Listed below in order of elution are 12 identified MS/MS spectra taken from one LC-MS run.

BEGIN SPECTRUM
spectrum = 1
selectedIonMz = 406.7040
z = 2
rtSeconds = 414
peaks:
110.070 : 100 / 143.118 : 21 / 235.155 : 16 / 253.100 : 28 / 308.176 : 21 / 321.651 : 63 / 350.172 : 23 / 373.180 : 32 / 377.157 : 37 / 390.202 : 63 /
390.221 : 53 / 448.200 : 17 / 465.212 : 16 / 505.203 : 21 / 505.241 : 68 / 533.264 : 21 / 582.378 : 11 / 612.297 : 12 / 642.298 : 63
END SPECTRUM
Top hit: GLHDGSAR (prob. 90%)
Bond coverage: 3 of 7
Peak identities: 110.070 (imm. H), 143.118 (a2), 308.176 (b3), 321.651 (y6^2), 373.180 (y4-NH3), 390.202 (y4), 505.241 (y5), 642.298 (y6)

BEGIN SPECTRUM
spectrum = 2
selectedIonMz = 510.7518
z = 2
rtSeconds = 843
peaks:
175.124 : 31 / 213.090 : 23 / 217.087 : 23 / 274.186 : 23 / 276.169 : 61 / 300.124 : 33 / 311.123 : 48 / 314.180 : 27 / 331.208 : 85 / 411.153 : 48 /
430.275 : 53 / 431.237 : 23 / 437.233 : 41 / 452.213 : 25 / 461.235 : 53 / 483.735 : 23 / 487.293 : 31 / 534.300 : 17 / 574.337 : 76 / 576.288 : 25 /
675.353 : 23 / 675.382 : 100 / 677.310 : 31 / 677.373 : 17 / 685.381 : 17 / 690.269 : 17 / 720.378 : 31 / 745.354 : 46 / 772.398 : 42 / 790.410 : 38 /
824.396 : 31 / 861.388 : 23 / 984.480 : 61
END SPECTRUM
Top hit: [Acetyl]-STDTSGVGVR (prob. 99%)
Bond coverage: 7 of 9
Peak identities: 213.090 (b2-H2O), 274.186 (y2), 314.180 (y3-NH3), 331.208 (y3), 430.275 (y4), 437.233 (y9-H2O^2), 487.293 (y5), 574.337 (y6), 675.382 (y7), 772.398 (y8-H2O), 790.410 (y8)

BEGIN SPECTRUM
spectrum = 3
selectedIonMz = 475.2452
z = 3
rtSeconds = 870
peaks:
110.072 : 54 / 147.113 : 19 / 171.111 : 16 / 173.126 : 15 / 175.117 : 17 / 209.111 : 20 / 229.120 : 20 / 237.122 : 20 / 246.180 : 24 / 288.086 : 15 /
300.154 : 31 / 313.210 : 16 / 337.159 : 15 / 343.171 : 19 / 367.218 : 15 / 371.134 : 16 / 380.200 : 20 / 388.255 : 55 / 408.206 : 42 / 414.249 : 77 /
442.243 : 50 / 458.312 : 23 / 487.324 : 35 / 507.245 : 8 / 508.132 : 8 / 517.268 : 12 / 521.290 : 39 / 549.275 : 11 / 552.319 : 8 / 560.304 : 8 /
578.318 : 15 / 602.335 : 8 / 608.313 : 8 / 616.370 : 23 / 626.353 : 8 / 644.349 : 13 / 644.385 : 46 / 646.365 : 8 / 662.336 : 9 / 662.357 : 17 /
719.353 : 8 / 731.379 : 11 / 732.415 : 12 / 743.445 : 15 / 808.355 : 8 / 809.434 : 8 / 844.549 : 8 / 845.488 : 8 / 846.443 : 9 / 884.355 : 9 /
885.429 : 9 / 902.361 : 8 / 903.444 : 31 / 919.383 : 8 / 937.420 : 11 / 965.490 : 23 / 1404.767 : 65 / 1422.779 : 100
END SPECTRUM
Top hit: AHGAALGDDEVAAVK (prob. 99%)
Bond coverage: 10 of 14
Peak identities: 110.072 (imm. H), 147.113 (y1), 246.180 (y2), 300.154 (internal EVA), 337.159 (b4), 388.255 (y4), 408.206 (b5), 487.324 (y5), 521.290 (b6), 560.304 (b7-H2O), 608.313 (y13^2), 616.370 (y6), 731.379 (y7), 808.355 (b9), 885.429 (y9-H2O), 903.444 (y9), 919.383 (b10-H2O)

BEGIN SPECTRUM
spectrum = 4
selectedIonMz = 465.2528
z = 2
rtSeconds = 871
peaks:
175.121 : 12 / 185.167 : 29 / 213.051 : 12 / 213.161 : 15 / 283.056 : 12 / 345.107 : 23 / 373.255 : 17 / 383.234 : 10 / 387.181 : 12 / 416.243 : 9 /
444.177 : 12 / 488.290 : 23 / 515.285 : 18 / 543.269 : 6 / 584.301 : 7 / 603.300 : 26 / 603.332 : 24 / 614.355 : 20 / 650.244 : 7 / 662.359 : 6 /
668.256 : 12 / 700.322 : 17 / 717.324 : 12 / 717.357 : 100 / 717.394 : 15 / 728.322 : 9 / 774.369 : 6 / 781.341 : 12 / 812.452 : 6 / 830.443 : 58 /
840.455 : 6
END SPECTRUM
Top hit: VLNDDVVR (prob. 99%)
Bond coverage: 6 of 7
Peak identities: 175.121 (y1), 185.167 (a2), 213.161 (b2), 345.107 (internal NDD), 373.255 (y3), 444.177 (internal NDDV), 488.290 (y4), 603.300 (y5), 700.322 (y6-NH3), 717.357 (y6), 830.443 (y7)

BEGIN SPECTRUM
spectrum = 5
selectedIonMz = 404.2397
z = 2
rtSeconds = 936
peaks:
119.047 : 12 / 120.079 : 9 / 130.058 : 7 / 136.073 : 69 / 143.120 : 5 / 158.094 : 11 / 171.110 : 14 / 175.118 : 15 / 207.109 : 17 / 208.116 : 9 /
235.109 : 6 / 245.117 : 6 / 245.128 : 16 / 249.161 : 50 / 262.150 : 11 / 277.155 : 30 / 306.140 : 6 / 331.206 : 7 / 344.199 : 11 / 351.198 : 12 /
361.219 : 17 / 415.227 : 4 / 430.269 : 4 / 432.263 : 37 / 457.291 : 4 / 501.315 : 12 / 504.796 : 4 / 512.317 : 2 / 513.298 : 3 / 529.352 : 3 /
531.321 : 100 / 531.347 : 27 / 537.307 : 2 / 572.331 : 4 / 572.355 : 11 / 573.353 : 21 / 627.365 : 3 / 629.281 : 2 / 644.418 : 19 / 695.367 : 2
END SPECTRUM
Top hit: YLVAVSR (prob. 99%)
Bond coverage: 6 of 6
Peak identities: 136.073 (imm. Y), 158.094 (y1-NH3), 175.118 (y1), 208.116 (y4-NH3^2), 245.128 (y2-NH3), 249.161 (a2), 262.150 (y2), 277.155 (b2), 344.199 (y3-NH3), 361.219 (y3), 415.227 (y4-NH3), 432.263 (y4), 531.321 (y5), 644.418 (y6)

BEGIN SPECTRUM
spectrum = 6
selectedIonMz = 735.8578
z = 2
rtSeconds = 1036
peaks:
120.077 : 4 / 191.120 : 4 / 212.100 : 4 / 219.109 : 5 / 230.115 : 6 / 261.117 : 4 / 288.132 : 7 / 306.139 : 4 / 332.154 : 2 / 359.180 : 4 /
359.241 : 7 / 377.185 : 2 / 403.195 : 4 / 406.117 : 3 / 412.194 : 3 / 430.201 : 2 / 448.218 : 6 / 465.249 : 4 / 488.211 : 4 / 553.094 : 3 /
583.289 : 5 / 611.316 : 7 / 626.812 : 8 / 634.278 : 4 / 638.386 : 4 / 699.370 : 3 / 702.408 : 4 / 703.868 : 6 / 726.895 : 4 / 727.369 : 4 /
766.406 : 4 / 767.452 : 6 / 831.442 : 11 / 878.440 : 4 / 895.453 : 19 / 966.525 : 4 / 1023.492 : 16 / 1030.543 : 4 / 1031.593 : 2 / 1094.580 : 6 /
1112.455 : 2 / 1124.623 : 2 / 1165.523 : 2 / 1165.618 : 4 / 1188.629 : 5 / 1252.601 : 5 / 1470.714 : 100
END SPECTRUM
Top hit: FASAAQEM[Oxidation]M[Oxidation]IALR (prob. 99%)
Bond coverage: 7 of 12
Peak identities: 191.120 (a2), 219.109 (b2), 230.115 (internal ASA), 288.132 (b3-H2O), 306.139 (b3), 359.241 (y3), 377.185 (b4), 430.201 (b5-H2O), 448.218 (b5), 583.289 (y10^2), 626.812 (y11^2), 766.406 (y6), 831.442 (y7-CH4SO), 895.453 (y7), 1023.492 (y8), 1112.455 (b10), 1165.523 (b11-H2O), 1252.601 (y11), 1470.714 (precursor)

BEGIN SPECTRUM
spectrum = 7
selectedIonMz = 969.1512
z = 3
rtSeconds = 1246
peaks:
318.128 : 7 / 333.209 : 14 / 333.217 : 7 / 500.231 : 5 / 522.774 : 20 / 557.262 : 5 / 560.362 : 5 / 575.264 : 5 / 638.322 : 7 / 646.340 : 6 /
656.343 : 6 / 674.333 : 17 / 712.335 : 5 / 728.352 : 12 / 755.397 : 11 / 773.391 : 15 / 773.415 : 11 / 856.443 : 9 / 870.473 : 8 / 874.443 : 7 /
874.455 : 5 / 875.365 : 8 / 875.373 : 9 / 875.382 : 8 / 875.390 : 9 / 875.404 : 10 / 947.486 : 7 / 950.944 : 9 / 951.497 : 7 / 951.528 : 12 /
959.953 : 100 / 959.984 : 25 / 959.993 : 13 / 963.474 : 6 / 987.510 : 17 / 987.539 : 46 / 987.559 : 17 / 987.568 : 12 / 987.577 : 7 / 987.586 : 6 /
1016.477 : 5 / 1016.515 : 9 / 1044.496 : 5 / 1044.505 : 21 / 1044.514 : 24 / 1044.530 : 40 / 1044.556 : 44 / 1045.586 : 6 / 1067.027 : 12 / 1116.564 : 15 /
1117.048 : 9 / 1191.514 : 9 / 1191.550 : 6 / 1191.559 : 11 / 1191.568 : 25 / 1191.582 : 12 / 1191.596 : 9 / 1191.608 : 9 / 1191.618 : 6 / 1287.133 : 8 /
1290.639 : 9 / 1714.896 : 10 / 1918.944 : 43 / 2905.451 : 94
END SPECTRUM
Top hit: TTDVTGVVTLPEGTEMVMPGDNTNISVK (prob. 90%)
Bond coverage: 9 of 27
Peak identities: 318.128 (b3), 333.217 (y3), 500.231 (b5-H2O), 522.774 (y10^2), 557.262 (b6-H2O), 575.264 (b6), 646.340 (a7), 674.333 (b7), 755.397 (b8-H2O), 773.415 (b8), 856.443 (b9-H2O), 874.455 (b9), 947.486 (y9), 950.944 (y18-H2O^2), 959.953 (y18^2), 963.474 (precursor-NH3^3), 987.539 (b10), 1016.477 (y19^2), 1044.530 (y10), 1067.027 (y20^2), 1116.564 (y21^2)

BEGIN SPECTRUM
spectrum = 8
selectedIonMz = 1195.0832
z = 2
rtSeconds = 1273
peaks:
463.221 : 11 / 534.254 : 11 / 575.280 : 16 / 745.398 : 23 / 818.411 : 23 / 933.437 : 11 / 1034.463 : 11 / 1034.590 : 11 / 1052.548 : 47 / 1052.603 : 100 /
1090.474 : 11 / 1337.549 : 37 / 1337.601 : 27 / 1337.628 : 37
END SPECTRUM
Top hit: YEVAAAGGVDTTSDPPIGLGDDLR (prob. 90%)
Bond coverage: 8 of 23
Peak identities: 463.221 (b4), 534.254 (b5), 575.280 (y5), 745.398 (y7), 818.411 (b9), 933.437 (b10), 1034.463 (b11), 1337.601 (b14)

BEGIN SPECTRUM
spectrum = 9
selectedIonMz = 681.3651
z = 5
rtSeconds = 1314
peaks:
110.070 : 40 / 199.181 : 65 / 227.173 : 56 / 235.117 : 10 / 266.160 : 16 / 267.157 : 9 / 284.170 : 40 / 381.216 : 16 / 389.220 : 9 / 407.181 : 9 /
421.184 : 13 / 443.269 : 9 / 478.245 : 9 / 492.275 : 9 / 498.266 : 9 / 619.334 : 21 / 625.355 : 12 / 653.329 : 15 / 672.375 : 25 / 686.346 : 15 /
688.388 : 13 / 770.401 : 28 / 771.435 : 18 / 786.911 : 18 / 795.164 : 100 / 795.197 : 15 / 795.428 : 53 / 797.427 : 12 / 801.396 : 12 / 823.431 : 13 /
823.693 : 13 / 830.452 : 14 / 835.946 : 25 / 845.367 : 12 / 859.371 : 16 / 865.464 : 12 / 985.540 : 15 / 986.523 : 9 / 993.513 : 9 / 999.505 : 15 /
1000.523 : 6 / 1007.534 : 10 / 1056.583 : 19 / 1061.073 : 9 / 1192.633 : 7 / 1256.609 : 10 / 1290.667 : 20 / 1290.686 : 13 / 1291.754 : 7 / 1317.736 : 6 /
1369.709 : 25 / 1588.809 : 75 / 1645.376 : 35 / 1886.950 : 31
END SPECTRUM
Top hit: LLVDM[Oxidation]AHFAGLVAAGLHPSPVPHADVVSTTVHK (prob. 90%)
Bond coverage: 10 of 32
Peak identities: 110.070 (imm. H), 199.181 (a2), 227.173 (b2), 266.160 (y2-H2O), 284.170 (y2), 381.216 (internal PSPV), 389.220 (internal FAGL), 421.184 (internal PHAD), 672.375 (y6), 771.435 (y7), 835.946 (y16^2), 985.540 (y9), 1007.534 (b20^2), 1056.583 (y10), 1290.686 (y12), 1588.809 (y31^2), 1645.376 (y32^2)

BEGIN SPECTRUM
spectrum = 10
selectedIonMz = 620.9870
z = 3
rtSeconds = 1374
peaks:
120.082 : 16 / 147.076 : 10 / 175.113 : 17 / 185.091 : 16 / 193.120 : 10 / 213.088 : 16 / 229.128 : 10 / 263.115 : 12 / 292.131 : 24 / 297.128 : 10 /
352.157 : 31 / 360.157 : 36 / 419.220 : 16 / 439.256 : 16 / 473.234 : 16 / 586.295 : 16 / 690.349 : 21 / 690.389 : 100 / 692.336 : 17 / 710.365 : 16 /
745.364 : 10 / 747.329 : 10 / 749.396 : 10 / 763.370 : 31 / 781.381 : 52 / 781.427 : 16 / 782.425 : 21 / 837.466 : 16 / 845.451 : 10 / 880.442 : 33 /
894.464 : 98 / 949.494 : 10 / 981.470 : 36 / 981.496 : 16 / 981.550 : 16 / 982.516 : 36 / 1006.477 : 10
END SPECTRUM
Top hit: VDHIGSTAVSGFPDFLAK (prob. 90%)
Bond coverage: 7 of 17
Peak identities: 120.082 (imm. F), 185.091 (internal PD-CO), 213.088 (internal PD), 292.131 (internal SGF), 352.157 (b3), 360.157 (internal FPD), 473.234 (internal PDFL), 586.295 (b12^2), 690.349 (y14-NH3^2), 690.389 (y6), 692.336 (b14^2), 763.370 (b8-H2O), 781.381 (b8), 837.466 (y7), 880.442 (b9), 894.464 (y8), 981.496 (y9), 1006.477 (b11-H2O)

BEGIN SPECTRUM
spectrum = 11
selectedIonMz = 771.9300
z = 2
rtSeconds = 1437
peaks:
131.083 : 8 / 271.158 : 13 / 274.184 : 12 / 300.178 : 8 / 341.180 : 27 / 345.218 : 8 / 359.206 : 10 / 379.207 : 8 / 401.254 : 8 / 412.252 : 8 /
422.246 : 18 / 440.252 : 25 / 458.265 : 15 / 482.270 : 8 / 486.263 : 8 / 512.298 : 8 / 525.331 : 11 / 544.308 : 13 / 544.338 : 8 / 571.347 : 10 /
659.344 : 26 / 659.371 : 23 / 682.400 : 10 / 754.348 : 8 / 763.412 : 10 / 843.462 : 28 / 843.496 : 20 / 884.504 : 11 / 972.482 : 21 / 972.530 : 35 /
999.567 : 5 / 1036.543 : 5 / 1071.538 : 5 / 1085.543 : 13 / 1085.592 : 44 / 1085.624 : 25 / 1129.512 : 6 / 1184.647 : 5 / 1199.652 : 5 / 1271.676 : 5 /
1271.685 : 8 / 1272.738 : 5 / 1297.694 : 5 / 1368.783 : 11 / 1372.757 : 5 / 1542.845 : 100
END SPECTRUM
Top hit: AVTSVIEALDAQVAR (prob. 99%)
Bond coverage: 9 of 14
Peak identities: 341.180 (b4-H2O), 345.218 (y3), 422.246 (y8^2), 440.252 (b5-H2O), 458.265 (b5), 571.347 (b6), 659.344 (y6), 763.412 (precursor-NH3^2), 843.462 (y8), 884.504 (b9), 972.530 (y9), 1085.592 (y10), 1184.647 (y11), 1271.685 (y12), 1297.694 (b13), 1372.757 (y13), 1542.845 (precursor)

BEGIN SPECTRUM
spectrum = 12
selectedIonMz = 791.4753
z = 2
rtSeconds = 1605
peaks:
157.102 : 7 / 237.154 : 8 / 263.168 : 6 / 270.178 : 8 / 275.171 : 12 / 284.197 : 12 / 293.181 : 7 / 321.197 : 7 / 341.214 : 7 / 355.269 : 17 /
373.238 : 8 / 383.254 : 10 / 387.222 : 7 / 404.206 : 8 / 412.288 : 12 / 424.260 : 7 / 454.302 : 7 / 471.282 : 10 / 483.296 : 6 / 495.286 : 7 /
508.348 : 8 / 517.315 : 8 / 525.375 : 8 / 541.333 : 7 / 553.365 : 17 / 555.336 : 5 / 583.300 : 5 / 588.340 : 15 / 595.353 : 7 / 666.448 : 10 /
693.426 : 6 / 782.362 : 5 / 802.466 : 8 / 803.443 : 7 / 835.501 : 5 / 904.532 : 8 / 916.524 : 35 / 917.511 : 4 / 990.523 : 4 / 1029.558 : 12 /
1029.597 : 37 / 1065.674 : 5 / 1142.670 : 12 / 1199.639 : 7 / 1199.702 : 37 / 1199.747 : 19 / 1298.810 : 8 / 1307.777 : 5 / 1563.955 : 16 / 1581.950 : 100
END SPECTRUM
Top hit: LGLVGLINTLALEGAK (prob. 90%)
Bond coverage: 10 of 15
Peak identities: 275.171 (y3), 284.197 (b3), 404.206 (y4), 525.375 (a6), 553.365 (b6), 588.340 (y6), 666.448 (b7), 802.466 (y8), 916.524 (y9), 1029.597 (y10), 1065.674 (b11), 1142.670 (y11), 1199.702 (y12), 1307.777 (b13), 1581.950 (precursor)

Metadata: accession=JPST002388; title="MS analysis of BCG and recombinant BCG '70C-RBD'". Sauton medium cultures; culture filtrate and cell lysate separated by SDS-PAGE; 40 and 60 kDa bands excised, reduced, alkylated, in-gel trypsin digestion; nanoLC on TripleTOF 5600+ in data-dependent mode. Sample details: organism: Mycobacterium bovis BCG; medium: Sauton medium; extract: SDS-PAGE gel band, in-gel trypsin digest. The peptides come from proteins digested with trypsin. Instrument | TripleTOF 5600.